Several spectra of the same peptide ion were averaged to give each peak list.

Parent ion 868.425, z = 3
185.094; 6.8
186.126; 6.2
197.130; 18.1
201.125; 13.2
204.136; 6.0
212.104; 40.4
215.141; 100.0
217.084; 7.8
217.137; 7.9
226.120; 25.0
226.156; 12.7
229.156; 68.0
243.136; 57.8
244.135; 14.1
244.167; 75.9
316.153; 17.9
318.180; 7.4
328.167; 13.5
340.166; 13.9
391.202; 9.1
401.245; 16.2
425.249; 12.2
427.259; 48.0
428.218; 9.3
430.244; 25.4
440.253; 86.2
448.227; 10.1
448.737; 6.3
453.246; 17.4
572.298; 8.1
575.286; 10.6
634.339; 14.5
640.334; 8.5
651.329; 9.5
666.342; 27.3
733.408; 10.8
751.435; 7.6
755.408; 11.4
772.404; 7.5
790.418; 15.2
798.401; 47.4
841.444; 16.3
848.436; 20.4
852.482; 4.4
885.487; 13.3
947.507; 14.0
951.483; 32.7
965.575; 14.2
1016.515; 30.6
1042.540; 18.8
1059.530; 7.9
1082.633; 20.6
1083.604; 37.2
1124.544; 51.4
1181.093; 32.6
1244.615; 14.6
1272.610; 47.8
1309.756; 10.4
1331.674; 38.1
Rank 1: FRPSYFPFTEPSAEVDVMGKNGK
Confidence in the match: 80%
Lower-ranked matches: FRPSYFPFTEPSAEVN[Deamidated]VMGKNGK, 10%
Identified fragments, assuming the first:
m/z 1272.610: b10
m/z 798.401: b6
m/z 1331.674: y13
m/z 666.342: y13++
m/z 848.436: y8
m/z 1244.615: a10
m/z 634.339: y6
m/z 947.507: y9
m/z 733.408: y7
m/z 448.227: b7++
m/z 651.329: b5
m/z 1059.530: y10-NH3
m/z 318.180: y3
m/z 186.126: y2-H2O
m/z 204.136: y2

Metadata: organism=Escherichia coli. Fragmentation by HCD.